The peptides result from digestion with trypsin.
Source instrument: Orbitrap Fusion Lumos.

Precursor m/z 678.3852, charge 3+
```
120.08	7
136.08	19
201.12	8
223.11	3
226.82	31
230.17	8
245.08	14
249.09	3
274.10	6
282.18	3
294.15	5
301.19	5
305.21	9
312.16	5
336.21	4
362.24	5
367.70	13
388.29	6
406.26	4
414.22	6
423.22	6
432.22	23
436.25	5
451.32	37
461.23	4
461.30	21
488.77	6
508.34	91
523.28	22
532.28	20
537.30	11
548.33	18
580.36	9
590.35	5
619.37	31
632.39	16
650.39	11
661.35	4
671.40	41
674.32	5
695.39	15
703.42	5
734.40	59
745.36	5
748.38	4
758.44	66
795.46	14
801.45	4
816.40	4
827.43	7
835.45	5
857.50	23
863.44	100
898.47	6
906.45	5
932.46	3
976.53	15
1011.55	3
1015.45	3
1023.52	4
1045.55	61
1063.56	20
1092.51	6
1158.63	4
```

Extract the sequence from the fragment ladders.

Since the precursor at m/z 678.3852 has charge 3+, its neutral mass is 2032.134 Da.

y series read C-terminus first; origin at water plus a proton (19.018):
y1 451.32: +432.30 = K(+304.21)
y2 508.34: +57.02 = G
y3 671.40: +163.06 = Y
y4 758.44: +87.04 = S
y5 857.50: +99.06 = V
MH+ exceeds the last y ion by 1175.64, corresponding to a stretch that the mass alone does not identify

b series from the N-terminal end, starting value H+ (1.007):
b1 362.24: +361.23 = G with the terminal +304.21
b2 461.30: +99.06 = V
b3 548.33: +87.03 = S
b4 619.37: +71.04 = A
b5 734.40: +115.03 = D
b6 863.44: +129.04 = a mass that would fit E
b7 976.53: +113.09 = L/I
b8 1063.56: +87.03 = S

The complement of y 857.50 lies 113.09 from b 1063.56: L/I

From these steps alone: [+304.2071]-GVSAD{129.04}LSLVSYGK[+304.2071]. I and L are not distinguished.

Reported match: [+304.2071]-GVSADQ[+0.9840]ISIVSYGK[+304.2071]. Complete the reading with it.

- Q[+0.9840]: calculated 129.043, observed 129.04
Total: 2032.134 Da calculated, 2032.134 Da from the precursor.

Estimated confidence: 0.99
Identified fragments: {"b6": 863.44, "y2": 508.34, "y4": 758.44, "b8-H2O": 1045.55, "b5": 734.40, "y3": 671.40, "y1": 451.32, "b4": 619.37, "y5": 857.50, "b2": 461.30, "b8": 1063.56, "imm(Y)": 136.08, "b3": 548.33, "b7": 976.53, "internal-DQ[+0.9840]": 245.08, "intact tag": 305.21, "internal-IS": 201.12, "internal-SAD": 274.10, "a6": 835.45, "b1": 362.24, "b9-H2O": 1158.63, "y3^2": 336.21}